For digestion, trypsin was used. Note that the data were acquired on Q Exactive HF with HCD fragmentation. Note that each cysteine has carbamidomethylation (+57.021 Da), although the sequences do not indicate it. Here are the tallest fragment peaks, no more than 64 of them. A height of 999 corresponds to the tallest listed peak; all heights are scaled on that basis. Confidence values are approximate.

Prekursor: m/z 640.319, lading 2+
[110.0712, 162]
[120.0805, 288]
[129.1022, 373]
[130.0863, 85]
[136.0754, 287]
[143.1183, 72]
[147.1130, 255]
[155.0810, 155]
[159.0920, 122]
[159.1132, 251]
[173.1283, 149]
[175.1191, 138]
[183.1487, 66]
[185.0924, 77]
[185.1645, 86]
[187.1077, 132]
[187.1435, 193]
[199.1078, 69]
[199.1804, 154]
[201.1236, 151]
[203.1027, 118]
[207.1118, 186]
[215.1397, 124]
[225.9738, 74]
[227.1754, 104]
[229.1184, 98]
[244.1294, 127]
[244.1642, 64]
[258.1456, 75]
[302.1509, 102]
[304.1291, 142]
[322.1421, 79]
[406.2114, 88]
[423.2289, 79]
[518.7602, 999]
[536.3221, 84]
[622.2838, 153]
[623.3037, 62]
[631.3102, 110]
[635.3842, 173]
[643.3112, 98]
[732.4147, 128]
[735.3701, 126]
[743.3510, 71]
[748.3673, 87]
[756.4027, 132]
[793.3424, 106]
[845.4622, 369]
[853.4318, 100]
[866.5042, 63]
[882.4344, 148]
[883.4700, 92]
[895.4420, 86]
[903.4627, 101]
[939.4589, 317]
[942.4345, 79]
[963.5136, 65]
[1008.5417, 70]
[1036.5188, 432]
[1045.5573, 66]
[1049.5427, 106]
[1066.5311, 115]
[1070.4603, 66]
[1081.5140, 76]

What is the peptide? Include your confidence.
SGVPGFLTDMQK
Confidence in the match: firm, 99%
Other contenders: none

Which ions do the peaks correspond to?
y(1) +K	147.1130
y(3) +MQ	406.2114
y(5) +TD	622.2838
y(6) +L	735.3701
y(7) +F	882.4344
y(8) +G	939.4589
y(9) +P	1036.5188
y(9)^2	518.7602
b(3) +SGV	244.1294
y(1)-H2O	129.1022
y(1)-NH3	130.0863
y(2)-NH3	258.1456
precursor-H2O^2	631.3102
int(PGF)	302.1509
imm. F	120.0805

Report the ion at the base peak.
m/z 518.7602 is assigned as y(9)^2, that is, the last 9 residues (PGFLTDMQK), charge 2+.